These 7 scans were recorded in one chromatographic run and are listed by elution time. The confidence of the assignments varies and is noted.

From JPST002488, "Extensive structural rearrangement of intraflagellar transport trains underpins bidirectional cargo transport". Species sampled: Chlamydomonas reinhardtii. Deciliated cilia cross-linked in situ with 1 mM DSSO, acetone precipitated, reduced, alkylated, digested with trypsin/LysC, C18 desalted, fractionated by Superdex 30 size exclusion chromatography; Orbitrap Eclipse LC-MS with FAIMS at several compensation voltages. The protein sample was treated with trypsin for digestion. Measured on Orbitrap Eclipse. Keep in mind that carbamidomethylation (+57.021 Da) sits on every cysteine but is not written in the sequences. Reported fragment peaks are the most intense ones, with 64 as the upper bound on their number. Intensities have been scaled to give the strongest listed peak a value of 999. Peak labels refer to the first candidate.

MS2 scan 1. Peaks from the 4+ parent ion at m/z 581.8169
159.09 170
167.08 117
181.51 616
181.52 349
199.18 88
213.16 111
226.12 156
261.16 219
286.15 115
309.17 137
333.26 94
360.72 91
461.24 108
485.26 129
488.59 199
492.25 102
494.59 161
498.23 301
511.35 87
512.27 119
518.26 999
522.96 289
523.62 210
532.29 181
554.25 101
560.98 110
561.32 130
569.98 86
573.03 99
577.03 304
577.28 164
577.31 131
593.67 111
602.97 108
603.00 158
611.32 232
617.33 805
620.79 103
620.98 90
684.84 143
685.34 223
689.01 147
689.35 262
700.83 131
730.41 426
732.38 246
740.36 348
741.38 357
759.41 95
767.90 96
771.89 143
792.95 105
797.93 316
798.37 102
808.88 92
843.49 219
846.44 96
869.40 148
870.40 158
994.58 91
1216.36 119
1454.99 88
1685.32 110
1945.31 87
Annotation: y2 +NK 261.16, y4 +AE 461.24, y5 +G 518.26, y6 +V 617.33, y6^2+ 309.17, y7 +L 730.41, y8 +I 843.49, y14^2+ 792.95, b2 +ER 286.15, b4 +PD 498.23, b5 +L 611.32, b6 +E 740.36, b7 +E 869.40, b10^2+ +EKN 620.79, b11^2+ +K 684.84, b12^2+ +L 741.38, b12^3+ 494.59, b13^2+ +I 797.93, b13^3+ 532.29, b14^3+ +L 569.98, b15^3+ +V 603.00, b12-H2O^2+ 732.38, int LV 213.16, b11^2+ M+1 685.34, b7 M+1 870.40
Suggested sequence: ERPDLEEEKNKLILVGAENK
Confidence: 0.99
Mods: none
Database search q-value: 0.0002
Measured neutral mass: 2323.238 Da

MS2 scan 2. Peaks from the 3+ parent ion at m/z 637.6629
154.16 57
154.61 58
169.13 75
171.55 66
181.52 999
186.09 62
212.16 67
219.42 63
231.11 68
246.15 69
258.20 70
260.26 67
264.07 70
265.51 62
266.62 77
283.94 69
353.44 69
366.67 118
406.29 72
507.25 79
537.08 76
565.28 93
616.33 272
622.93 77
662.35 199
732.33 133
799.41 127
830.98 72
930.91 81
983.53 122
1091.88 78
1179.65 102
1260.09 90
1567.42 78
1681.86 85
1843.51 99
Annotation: y6 662.35, y7 +H 799.41, y9 +LA 983.53, y11 +PV 1179.65, b8 732.33, b8^2+ 366.67, precursor-CH4SO^3+ 616.33
Suggested sequence: KGDGVGAM[+15.9949]PVLAHTDTLGR
Confidence: 0.60
Also possible: none of these [0.40]
Measured neutral mass: 1909.967 Da

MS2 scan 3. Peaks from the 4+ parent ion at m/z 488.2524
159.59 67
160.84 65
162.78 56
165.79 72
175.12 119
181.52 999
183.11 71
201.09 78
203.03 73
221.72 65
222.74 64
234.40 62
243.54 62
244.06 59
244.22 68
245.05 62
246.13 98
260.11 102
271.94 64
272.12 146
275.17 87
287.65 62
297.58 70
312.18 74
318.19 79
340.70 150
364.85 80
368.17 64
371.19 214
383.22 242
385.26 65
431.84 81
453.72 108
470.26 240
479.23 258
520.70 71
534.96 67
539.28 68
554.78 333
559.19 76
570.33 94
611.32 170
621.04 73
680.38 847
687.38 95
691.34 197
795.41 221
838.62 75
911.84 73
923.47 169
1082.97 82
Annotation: y1 +R 175.12, y2 +H 312.18, y3 +A 383.22, y6 +PTV 680.38, y6^2+ 340.70, y7 +D 795.41, y8 +Q 923.47, y10^2+ +GQ 554.78, y11^2+ +L 611.32, y12^2+ +C 691.34, b3 +AAE 272.12, b4 +V 371.19, b5 +V 470.26, y8-NH3^2+ 453.72, int AE 201.09, int VC 260.11
Suggested sequence: AAEVVVCLGQQDPTVAHR
Confidence: 0.99
Mods: only the fixed ones
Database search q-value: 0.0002
Protein's organism: Chlamydomonas reinhardtii
Measured neutral mass: 1948.980 Da

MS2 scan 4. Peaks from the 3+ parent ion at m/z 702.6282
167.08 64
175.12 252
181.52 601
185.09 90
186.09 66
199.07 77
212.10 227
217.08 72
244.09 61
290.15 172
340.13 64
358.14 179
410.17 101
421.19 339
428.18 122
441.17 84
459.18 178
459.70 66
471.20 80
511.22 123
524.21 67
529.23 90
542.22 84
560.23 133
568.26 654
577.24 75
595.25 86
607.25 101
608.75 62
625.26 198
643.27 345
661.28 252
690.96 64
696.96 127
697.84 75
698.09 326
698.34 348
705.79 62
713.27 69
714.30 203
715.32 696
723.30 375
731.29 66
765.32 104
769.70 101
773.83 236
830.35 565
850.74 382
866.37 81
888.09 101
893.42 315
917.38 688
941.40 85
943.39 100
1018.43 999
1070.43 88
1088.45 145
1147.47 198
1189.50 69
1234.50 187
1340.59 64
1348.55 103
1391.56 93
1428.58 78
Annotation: y1 +R 175.12, y2 +D 290.15, y3 +M 421.19, y4 +F 568.26, y5 +F 715.32, y6 +D 830.35, y7 +S 917.38, y8 +T 1018.43, y9 +E 1147.47, y10 +S 1234.50, y11 +N 1348.55, y12^2+ +P 723.30, y13^2+ +T 773.83, b3 +GGA 186.09, b5 +GD 358.14, b6 +T 459.18, b7 +T 560.23, b8 +T 661.28, b12 1088.45, b13 +T 1189.50, b15 +SD 1391.56, y10-H2O^2+ 608.75, y12-NH3 1428.58, y12-H2O^2+ 714.30, y13-NH3^2+ 765.32, b5-H2O 340.13, b6-H2O 441.17, b7-H2O 542.22, b8-H2O 643.27, b11-H2O 941.40, b12-H2O 1070.43, precursor-NH3^3+ 696.96, int DT-H2O 199.07, int PN 212.10, int DT 217.08, int AGD 244.09, int PNSE 428.18, int PNSET 529.23
Suggested sequence: GGAGDTTTPNSETSDFFMDR
Confidence: 0.99
Mods: none
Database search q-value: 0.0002
Protein's organism: Chlamydomonas reinhardtii
Measured neutral mass: 2104.863 Da

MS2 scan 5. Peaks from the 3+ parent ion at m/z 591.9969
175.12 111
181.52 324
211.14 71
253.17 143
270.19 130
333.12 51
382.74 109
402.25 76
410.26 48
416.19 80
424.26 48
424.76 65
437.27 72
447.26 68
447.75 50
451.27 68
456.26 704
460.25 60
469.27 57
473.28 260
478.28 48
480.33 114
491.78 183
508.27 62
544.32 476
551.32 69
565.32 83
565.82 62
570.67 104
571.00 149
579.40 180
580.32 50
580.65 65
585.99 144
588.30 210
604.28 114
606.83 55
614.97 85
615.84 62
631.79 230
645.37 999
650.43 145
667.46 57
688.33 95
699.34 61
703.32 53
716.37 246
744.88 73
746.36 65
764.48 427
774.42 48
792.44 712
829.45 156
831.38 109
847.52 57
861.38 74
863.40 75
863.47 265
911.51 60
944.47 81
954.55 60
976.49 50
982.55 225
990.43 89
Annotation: y1 +R 175.12, y3 +QV 402.25, y4 +A 473.28, y5 +A 544.32, y6 +T 645.37, y7 +F 792.44, y8 +A 863.47, b2 +LR 270.19, b4 +PL 480.33, b5 +V 579.40, b6 +A 650.43, b7 +N 764.48, b7^2+ 382.74, b8 +M[+15.9949] 911.51, b8^2+ 456.26, b9 +A 982.55, b9^2+ 491.78, b11^2+ +FT 615.84, y7-H2O 774.42, b2-NH3 253.17, b8-CH4SO 847.52, b8-H2O^2+ 447.26, b8-NH3^2+ 447.75, b11-H2O^2+ 606.83, a9 954.55, precursor-CH4SO^3+ 570.67, precursor-H2O^3+ 585.99, int PL 211.14, int ANM[+15.9949] 333.12, precursor-CH4SO^3+ M+1 571.00
Suggested sequence: LRPLVANM[+15.9949]AFTAAQVR
Confidence: 0.99
Mods: oxidation on M8
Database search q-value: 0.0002
Protein's organism: Chlamydomonas reinhardtii
Measured neutral mass: 1772.969 Da
Looks chimeric with: FPVACQQLLQQDAVR/3 at m/z 591.64, with y4 460.25, b6 703.32, y6 716.37, y7 829.45, b7 831.38, b8 944.47

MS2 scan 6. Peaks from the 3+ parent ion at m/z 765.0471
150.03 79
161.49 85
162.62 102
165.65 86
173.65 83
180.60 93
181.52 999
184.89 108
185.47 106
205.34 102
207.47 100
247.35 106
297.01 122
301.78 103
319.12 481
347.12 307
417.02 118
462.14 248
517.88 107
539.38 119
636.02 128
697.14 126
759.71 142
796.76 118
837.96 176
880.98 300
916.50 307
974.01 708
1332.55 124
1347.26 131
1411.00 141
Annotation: y16^2+ 880.98, y17^2+ +A 916.50, y18^2+ +D 974.01, b2 +CW 347.12, b3 +D 462.14, a2 319.12
Suggested sequence: CWDASSEARPSFVQILDALK
Confidence: 0.60
Also possible: none of these [0.40]
Measured neutral mass: 2292.119 Da

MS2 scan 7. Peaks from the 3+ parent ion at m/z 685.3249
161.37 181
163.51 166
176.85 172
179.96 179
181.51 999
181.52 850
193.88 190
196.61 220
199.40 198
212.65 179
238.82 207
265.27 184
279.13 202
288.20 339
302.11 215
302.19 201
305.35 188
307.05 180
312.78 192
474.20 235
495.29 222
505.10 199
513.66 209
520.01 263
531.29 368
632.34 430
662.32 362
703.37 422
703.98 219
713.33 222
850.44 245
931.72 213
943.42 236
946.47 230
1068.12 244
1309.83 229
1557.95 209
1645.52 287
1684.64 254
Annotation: y2 +LR 288.20, y5 +GAD 531.29, y6 +T 632.34, y7 +A 703.37, y8 +F 850.44, y12^2+ 662.32, b2 +DW 302.11, b8 943.42, y9-H2O 946.47, b6-H2O 713.33, int PDFN 474.20
Suggested sequence: DWQTTVPDFNFATGADLR
Confidence: 0.90
Mods: none
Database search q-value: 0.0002
Protein's organism: Chlamydomonas reinhardtii
Measured neutral mass: 2052.953 Da